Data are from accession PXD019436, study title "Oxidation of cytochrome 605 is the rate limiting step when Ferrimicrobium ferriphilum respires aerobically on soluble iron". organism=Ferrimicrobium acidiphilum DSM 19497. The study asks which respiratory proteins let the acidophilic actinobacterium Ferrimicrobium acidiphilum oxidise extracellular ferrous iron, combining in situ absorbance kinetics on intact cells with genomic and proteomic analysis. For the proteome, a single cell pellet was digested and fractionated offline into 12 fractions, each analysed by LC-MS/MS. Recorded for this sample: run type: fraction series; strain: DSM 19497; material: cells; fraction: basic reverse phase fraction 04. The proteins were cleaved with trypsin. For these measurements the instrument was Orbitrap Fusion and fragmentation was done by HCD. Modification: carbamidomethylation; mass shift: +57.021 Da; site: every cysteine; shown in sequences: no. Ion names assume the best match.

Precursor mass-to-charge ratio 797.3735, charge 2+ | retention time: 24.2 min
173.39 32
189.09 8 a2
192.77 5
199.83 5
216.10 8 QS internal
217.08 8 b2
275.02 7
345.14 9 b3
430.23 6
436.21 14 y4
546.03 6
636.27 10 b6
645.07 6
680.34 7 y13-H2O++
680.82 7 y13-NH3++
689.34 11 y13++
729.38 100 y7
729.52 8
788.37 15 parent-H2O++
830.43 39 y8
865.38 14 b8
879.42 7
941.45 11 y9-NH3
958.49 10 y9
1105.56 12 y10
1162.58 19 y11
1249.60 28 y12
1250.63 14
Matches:
#1 SEQSGFQTPPVDSSK (99%)
Modified residues: none
Elemental formula: C67H104N18O27
Mass error: +0.4 ppm
Explained intensity: 77%
Backbone bonds with an ion: 8 of 14
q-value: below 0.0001
Protein: aconitate hydratase (acoA3, A0A0D8FRU2)
Observed mass: 1592.732 Da
Peptide ends: one end was not made by the enzyme
Order taken from the database: S1-E2, P9-V11, D12-K15